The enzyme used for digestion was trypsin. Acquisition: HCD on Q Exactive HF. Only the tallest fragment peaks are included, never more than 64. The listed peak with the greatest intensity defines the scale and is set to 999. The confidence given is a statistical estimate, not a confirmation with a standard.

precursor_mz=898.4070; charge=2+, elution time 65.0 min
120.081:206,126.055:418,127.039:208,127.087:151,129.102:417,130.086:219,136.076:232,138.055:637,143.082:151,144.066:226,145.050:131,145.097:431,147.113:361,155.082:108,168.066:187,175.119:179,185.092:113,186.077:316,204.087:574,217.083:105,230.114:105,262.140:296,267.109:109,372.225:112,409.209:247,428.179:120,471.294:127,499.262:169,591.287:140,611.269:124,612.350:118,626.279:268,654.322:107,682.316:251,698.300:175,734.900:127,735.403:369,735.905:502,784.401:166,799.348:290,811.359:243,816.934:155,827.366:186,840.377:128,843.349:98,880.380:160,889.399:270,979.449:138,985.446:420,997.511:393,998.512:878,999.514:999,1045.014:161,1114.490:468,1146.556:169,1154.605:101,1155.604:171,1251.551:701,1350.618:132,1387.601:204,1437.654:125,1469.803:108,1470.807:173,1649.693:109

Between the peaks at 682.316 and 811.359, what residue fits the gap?
With a residue mass of 129.043, glutamate (E) matches the gap of 129.043.

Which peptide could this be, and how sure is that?
AASESVHESVTSSDFDK
ID confidence: 99%

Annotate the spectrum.
1251.551: y(11)
1114.490: y(10)
985.446: y(9)
129.102: y(1)-H2O
147.113: y(1)
262.140: y(2)
799.348: y(7)
889.399: precursor-H2O^2
626.279: y(11)^2
682.316: b(7)
409.209: y(3)
811.359: b(8)
130.086: y(1)-NH3
120.081: imm F
1387.601: b(14)
827.366: y(15)^2
698.300: y(6)
880.380: b(9)-H2O
143.082: b(2)
979.449: b(10)-H2O
1350.618: y(12)
1437.654: y(13)
611.269: y(5)
428.179: b(5)-H2O
1649.693: b(16)
654.322: a(7)
230.114: b(3)

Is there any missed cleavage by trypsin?
No.

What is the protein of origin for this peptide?
TOM1-like protein 2 (A0A8R2HSH0), residues 438 to 454; it is shared, with other genes numbering 1.

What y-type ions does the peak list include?
y1, y2, y3, y5, y6, y7, y9, y10, y11, y12, y13 and y15.

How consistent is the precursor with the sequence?
Error in ppm: +4.8 (calculated m/z 898.4027).